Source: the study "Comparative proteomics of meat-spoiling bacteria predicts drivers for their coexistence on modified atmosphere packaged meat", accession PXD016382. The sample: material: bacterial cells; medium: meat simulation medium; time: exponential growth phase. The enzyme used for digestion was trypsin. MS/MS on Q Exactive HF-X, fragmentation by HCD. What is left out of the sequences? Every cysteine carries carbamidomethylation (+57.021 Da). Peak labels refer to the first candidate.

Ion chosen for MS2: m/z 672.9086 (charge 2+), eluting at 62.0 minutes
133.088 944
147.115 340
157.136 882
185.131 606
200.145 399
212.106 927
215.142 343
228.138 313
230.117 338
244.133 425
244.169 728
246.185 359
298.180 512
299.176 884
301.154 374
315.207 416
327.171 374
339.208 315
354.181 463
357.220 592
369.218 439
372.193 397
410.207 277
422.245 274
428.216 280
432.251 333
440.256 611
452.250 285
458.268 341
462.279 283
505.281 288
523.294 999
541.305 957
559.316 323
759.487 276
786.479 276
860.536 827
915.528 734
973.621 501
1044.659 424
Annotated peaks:
147.12 → y1
244.17 → y2
315.21 → y3
462.28 → y4
759.49 → y7
860.54 → y8
973.62 → y9
1044.66 → y10
230.12 → b3
301.15 → b4
372.19 → b5
298.18 → y3-NH3
212.11 → b3-H2O
354.18 → b5-H2O
244.13 → internal TAA
357.22 → internal AAIT
Likeliest peptide: GTAAAITALLFAPK
ID confidence: secure, 99%
Chemical formula: C63H105N15O17
Calculated monoisotopic mass: 1343.7813 Da
Error: +15.9 ppm
Neutral mass: 1343.803 Da
Peptide ends: one end was not made by the enzyme
Order not shown by the fragments: G1-A3, A8-L10